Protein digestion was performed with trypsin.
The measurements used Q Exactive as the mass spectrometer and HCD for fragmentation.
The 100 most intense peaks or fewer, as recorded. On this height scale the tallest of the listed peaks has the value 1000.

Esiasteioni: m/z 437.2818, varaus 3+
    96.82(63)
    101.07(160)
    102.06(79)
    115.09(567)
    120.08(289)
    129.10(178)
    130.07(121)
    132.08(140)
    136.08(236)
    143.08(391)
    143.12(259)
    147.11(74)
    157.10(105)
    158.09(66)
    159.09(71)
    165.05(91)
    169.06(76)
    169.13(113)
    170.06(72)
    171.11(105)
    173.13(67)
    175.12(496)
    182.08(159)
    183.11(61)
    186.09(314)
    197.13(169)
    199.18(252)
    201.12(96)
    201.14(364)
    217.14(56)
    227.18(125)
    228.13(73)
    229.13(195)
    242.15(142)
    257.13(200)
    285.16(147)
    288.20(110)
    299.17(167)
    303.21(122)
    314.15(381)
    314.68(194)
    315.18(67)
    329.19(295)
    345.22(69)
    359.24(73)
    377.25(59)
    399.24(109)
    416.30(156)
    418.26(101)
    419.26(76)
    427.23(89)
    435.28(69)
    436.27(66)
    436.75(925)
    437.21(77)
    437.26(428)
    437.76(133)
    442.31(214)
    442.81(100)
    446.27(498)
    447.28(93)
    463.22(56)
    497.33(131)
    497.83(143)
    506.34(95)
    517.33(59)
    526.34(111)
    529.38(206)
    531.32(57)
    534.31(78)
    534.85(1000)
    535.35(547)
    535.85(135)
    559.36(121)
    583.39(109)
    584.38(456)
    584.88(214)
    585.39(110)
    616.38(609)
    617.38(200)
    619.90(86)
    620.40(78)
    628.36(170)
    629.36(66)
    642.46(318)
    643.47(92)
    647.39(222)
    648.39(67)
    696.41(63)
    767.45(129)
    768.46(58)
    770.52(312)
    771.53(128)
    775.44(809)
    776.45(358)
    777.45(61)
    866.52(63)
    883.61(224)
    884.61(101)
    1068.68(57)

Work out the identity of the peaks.
| m/z | ion |
|---|---|
| 175.12 | y1 +R |
| 303.21 | y2 +K |
| 416.30 | y3 +I |
| 529.38 | y4 +L |
| 642.46 | y5 +L |
| 770.52 | y6 +Q |
| 883.61 | y7 +L |
| 442.31 | y7^2+ |
| 506.34 | y8^2+ +Q |
| 1068.68 | y9 +G |
| 534.85 | y9^2+ |
| 584.38 | y10^2+ +V |
| 619.90 | y11^2+ +A |
| 143.08 | b2 +AA |
| 242.15 | b3 +V |
| 299.17 | b4 +G |
| 427.23 | b5 +Q |
| 158.09 | y1-17 |
| 377.25 | y6-17^2+ |
| 497.83 | y8-17^2+ |
| 526.34 | y9-17^2+ |
| 559.36 | b11-18^2+ |
| 115.09 | a2 |
| 228.13 | internal AVG |
| 285.16 | internal VGQ |
| 101.07 | Imm-Q |
| 442.81 | y7^2+ iso1 |
| 535.35 | y9^2+ iso1 |
| 535.85 | y9^2+ iso2 |
| 584.88 | y10^2+ iso1 |
| 585.39 | y10^2+ iso2 |
| 620.40 | y11^2+ iso1 |
| 643.47 | y5 iso1 |
| 771.53 | y6 iso1 |
| 884.61 | y7 iso1 |

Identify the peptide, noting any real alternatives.
AAVGQLQLLIKR - 99%

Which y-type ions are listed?
y1, y2, y3, y4, y5, y6, y7, y8, y9, y10 and y11.

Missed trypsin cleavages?
1 left uncut: after K11.

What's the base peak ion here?
It is y9^2+ at m/z 534.85: the last 9 residues (GQLQLLIKR), charge 2+.

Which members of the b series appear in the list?
b2, b3, b4 and b5.